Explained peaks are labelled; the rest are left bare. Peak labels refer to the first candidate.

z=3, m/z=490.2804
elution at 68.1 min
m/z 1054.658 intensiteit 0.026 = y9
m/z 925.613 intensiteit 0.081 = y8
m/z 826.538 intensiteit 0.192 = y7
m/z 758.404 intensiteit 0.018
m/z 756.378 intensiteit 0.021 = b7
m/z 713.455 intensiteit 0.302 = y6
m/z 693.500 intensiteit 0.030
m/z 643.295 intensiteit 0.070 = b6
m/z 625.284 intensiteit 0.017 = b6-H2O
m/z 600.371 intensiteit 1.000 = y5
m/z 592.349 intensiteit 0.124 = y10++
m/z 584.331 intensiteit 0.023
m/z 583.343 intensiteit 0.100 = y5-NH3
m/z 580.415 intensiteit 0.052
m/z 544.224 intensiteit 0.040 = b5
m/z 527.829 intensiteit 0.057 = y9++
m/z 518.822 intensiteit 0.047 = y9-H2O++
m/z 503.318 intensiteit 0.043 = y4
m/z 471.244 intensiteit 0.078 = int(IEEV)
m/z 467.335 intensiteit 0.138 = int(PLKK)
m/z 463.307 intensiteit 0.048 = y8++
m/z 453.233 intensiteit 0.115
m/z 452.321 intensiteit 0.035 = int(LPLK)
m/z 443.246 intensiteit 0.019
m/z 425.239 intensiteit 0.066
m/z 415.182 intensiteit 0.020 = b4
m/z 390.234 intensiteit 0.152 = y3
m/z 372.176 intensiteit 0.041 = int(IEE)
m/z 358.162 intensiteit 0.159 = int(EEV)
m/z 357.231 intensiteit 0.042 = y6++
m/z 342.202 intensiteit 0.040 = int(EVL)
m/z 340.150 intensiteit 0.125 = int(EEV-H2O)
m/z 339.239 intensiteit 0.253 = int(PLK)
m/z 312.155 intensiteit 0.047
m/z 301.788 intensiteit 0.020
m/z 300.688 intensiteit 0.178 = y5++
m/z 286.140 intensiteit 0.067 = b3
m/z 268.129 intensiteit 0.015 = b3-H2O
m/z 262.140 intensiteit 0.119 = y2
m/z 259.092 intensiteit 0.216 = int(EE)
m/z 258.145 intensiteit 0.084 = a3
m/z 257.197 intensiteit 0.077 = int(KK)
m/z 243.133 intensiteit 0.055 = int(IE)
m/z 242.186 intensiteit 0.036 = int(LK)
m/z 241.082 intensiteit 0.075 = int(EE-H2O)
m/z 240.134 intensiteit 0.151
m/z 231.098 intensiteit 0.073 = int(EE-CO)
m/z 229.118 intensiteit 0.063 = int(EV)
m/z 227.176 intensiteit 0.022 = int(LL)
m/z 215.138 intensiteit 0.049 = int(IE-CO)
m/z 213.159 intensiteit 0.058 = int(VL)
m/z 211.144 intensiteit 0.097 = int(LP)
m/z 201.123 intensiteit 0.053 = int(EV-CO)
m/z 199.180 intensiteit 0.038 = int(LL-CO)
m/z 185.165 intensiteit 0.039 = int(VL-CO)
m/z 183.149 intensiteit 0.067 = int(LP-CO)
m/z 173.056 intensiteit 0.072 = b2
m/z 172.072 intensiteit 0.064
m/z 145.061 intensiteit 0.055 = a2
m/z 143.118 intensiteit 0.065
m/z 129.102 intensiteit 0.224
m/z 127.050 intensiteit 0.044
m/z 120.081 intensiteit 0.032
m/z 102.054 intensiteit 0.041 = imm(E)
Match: DGIEEVLLPLKKD
Confidence: near certain
Elemental formula: C66H113N15O22
Theoretical neutral mass: 1467.8185 Da
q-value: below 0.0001
From protein: Proteasome subunit beta type-6 (SMACR_04232, A0A8S8ZPC5)
Protein positions: 253-265
Precursor neutral mass: 1467.819 Da

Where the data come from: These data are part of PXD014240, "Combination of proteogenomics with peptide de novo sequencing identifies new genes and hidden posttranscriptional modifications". The biological source of the sample is Sordaria macrospora. Recorded for this sample: strain: R19027 (wild type); genotype: wild type; genome: PRJNA391581; material: mycelium; time: 7 days; medium: BMM liquid medium; method: trypsin digestion, pH 8. Proteins were subjected to digestion with trypsin.